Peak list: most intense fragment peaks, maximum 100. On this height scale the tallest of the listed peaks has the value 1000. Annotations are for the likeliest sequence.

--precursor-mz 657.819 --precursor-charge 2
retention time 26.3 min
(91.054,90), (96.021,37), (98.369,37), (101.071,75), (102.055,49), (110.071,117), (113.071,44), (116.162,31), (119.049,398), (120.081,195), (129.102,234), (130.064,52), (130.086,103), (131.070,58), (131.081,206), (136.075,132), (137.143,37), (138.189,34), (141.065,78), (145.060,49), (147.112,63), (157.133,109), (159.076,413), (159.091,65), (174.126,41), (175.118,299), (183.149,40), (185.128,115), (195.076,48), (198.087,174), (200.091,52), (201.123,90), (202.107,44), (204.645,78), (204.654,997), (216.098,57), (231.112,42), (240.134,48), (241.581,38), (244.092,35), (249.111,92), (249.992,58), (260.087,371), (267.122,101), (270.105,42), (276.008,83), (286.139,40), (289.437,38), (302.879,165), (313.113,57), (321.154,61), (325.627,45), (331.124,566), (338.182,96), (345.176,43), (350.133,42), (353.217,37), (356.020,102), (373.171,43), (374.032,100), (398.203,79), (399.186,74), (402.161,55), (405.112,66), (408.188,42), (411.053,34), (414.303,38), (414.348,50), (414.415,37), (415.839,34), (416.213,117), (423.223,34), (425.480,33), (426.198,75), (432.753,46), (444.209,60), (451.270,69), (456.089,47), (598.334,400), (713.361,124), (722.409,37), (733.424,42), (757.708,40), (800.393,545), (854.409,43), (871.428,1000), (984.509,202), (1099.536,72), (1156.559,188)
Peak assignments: Imm-F (120.081); a2 (131.081); Imm-Y (136.075); b2-H2O (141.065); SG internal (145.060); IA-CO internal (157.133); b2 (159.076); y1 (175.118); IA internal (185.128); b3-H2O (198.087); b3 (216.098); SGD internal (260.087); GDI internal (286.139); b4-H2O (313.113); y2-NH3 (321.154); b4 (331.124); y2 (338.182); SDF internal (350.133); SGDI internal (373.171); a5 (416.213); b5-H2O (426.198); b5 (444.209); y3 (451.270); y4 (598.334); y5 (713.361); y6 (800.393); y7-NH3 (854.409); y7 (871.428); y8 (984.509); y9 (1099.536); y10 (1156.559)
Sequence: ASGDIASDFLYR, probability 0.99
Elemental formula: C58H87N15O20; Theoretical neutral mass: 1313.6252 Da; Explained intensity: 56%; Backbone bonds with an ion: 10 of 11; Protein: Nebulin-related-anchoring protein (Nrap, Q80XB4); Location: 1295-1306

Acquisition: The analysed material came from Mus musculus. Recorded for this sample: genotype: wild type; treatment: IgG control pull-down. Protein cleavage by trypsin. Instrument used: Q Exactive. Fragmentation used: HCD.